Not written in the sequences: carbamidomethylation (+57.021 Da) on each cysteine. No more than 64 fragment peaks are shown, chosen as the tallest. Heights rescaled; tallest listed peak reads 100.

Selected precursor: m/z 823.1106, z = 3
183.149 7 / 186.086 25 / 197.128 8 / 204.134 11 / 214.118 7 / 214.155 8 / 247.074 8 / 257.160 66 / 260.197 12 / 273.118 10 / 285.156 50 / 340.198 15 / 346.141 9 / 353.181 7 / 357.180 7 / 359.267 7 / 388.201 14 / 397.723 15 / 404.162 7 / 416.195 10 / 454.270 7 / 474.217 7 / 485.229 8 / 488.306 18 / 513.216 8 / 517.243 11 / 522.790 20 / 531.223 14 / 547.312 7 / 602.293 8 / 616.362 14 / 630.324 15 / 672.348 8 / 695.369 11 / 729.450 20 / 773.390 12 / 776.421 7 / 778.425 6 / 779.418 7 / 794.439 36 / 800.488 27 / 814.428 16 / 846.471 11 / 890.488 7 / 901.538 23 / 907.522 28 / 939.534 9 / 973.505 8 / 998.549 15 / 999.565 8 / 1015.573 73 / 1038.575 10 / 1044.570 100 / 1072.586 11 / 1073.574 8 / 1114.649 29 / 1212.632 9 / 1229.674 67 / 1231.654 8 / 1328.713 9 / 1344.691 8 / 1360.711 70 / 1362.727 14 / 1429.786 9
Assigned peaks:
y2 +GK	204.134
y5 +TEL	547.312
y7 +WL	846.471
y9 +PT	1044.570
y9^2	522.790
y12 +GNI	1328.713
y13 +T	1429.786
b4	485.229
b6 +PL	695.369
b7 +V	794.439
b8 +I	907.522
b9 +M	1038.575
b3-17	353.181
b7-18	776.421
b8-17	890.488
a2	214.155
internal TGN	273.118
internal GNI	285.156
internal MTGN	404.162
Candidate sequences:
1. QLQDPLVIMTGNIPTWLTELGK (highly likely)
Modified residues: none; Error: -3.8 ppm; Backbone bonds with an ion: 10 of 21; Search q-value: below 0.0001; Taxon: Cricetulus griseus; Residues the ladder does not order: Q1-D4, P5-L6, G11-I13, P14-T15, W16-L17, T18-L20, G21-K22

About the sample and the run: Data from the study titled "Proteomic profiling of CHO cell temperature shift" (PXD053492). Species sampled: Cricetulus griseus. Conditions of this sample: strain: CHO-K1 (monoclonal antibody producing); material: cells; medium: SFM-II; treatment: temperature shift to 31 °C. Cleaved with trypsin. Instrument = Orbitrap Eclipse; fragmentation = HCD.